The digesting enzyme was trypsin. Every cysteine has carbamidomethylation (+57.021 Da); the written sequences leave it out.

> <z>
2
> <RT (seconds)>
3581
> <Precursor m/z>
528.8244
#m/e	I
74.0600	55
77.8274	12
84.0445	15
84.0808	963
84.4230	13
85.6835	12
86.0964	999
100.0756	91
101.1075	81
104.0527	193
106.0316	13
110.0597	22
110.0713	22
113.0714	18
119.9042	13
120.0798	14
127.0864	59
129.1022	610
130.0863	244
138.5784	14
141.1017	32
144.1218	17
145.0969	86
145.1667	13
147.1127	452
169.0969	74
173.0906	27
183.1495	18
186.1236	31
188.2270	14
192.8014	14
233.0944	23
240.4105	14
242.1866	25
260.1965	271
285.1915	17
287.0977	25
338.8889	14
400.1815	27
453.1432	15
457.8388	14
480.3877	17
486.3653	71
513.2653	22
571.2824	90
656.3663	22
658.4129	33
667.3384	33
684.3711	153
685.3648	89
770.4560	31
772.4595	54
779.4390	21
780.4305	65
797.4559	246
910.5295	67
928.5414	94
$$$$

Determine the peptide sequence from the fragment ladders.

The 2+ precursor at m/z 528.8244 corresponds to a neutral mass of 1055.634 Da.

The y ions, taken from the C-terminus, build up from water plus a proton (19.018):
y1 147.1127: +128.0949 = K
y2 260.1965: +113.0838 = L/I
y4 486.3653: +226.1688 = a gap consistent with L/I + L/I
y6 658.4129: +172.0476 = a gap (could be D + G, in either order)
y7 772.4595: +114.0466 = N
y(n) 928.5414: +156.0819 = a gap (could be R, or G + V, in either order)
What is left from the last y ion to MH+: 128.10 = K

Reading the b ions from the N-terminus, with a proton (1.007) as the start:
b2 186.1236: +185.1163 = a gap (could be G + K, in either order)
b3 285.1915: +99.0679 = V
b(n) 571.2824: +286.0909 = a gap of unknown composition
b(n) 684.3711: +113.0887 = L/I
b(n) 797.4559: +113.0848 = L/I
b(n) 910.5295: +113.0736 = L/I
Between the last b ion and the whole peptide (MH+ - H2O): 128.10 = K

Across the two ladders, b 186.1236 to the complement of y 928.5414: 57.02 = G

So far the sequence reads KGVN[gap 172.0476]LLLK, with masses in place of the unread parts. Read L as L or I.

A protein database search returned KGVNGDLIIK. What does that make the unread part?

- GD: calculated 172.048, observed 172.0476
Total: 1055.634 Da calculated, 1055.634 Da from the precursor.

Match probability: 0.99
Peak assignments: {"147.1127": "y1", "260.1965": "y2", "486.3653": "y4", "658.4129": "y6", "772.4595": "y7", "928.5414": "y9", "186.1236": "b2", "285.1915": "b3", "571.2824": "b6", "684.3711": "b7", "797.4559": "b8", "910.5295": "b9", "129.1022": "y1-H2O", "130.0863": "y1-NH3", "242.1866": "y2-H2O", "169.0969": "b2-NH3", "667.3384": "b7-NH3", "779.4390": "b8-H2O", "780.4305": "b8-NH3", "101.1075": "a1", "287.0977": "int(NGD)", "400.1815": "int(NGDL)", "84.0808": "immonium K-NH3", "86.0964": "immonium L/I"}